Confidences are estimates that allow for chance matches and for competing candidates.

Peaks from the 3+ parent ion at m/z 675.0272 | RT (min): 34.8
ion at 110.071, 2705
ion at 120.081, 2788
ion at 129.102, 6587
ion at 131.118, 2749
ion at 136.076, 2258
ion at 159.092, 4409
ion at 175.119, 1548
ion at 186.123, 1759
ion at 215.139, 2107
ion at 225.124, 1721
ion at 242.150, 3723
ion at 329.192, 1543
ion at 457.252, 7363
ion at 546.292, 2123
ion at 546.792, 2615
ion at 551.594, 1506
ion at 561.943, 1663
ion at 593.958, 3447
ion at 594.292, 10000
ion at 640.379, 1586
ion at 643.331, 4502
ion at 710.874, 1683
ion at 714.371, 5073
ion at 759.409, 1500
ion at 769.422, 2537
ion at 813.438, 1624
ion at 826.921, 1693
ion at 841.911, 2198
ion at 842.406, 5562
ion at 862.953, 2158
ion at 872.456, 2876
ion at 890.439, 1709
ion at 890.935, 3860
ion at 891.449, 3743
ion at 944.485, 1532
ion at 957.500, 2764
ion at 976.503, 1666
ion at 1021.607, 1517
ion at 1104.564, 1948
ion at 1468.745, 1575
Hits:
- LQEAADNLM[+15.9949]SAGKTLFGKI 0.60
Neutral mass: 2022.060 Da
Fragment annotation: 1021.61 y10, 891.45 y17^2+, 242.15 b2, 225.12 b2-NH3, 120.08 immonium F
Further peaks fit a co-eluting peptide: ATRPTLETSPEWVKQYVAWGAGPR [z=4] - 175.12 y1, 329.19 b3, 457.25 y5, 640.38 b6, 643.33 y6, 714.37 y7, 769.42 b7, 813.44 y8, 957.50 b9, 976.50 y9, 1104.56 y10, 1468.75 b13

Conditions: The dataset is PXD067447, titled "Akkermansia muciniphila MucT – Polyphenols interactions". Source species: Akkermansia muciniphila ATCC BAA-835. Enzymatic digestion was performed using trypsin. Instrument and fragmentation method: Orbitrap Exploris 480, HCD.